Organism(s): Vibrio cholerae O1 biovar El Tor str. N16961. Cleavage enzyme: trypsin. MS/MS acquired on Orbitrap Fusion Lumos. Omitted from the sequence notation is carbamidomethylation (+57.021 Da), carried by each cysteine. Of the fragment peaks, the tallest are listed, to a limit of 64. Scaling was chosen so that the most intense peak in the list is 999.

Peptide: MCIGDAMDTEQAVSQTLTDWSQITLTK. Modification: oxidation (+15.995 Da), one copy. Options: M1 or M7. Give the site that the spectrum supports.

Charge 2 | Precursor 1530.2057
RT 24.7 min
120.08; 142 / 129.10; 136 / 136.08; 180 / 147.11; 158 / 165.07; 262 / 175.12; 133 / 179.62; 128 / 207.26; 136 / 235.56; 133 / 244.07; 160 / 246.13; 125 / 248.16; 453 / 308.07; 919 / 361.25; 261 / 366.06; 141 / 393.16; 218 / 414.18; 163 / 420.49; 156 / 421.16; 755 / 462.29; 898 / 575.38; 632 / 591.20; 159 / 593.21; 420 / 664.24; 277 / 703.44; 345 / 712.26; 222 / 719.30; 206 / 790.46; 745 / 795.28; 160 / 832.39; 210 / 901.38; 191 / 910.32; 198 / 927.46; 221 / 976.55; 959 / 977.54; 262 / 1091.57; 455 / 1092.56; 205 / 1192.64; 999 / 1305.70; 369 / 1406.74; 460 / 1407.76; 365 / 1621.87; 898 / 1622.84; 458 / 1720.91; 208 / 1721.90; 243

The modification is assigned to M1: M[+15.9949]CIGDAMDTEQAVSQTLTDWSQITLTK. b2 at 308.07, b3 at 421.16 and b5 at 593.21 will fit M1 but will not fit M7.

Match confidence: 99%
Fragment ions:
129.10	y1-H2O
147.11	y1
244.07	b2-CH4SO
248.16	y2
308.07	b2
361.25	y3
393.16	a3
414.18	b4-CH4SO
421.16	b3
462.29	y4
575.38	y5
593.21	b5
664.24	b6
703.44	y6
790.46	y7
795.28	b7
910.32	b8
976.55	y8
1091.57	y9
1192.64	y10
1305.70	y11
1406.74	y12
1621.87	y14
1720.91	y15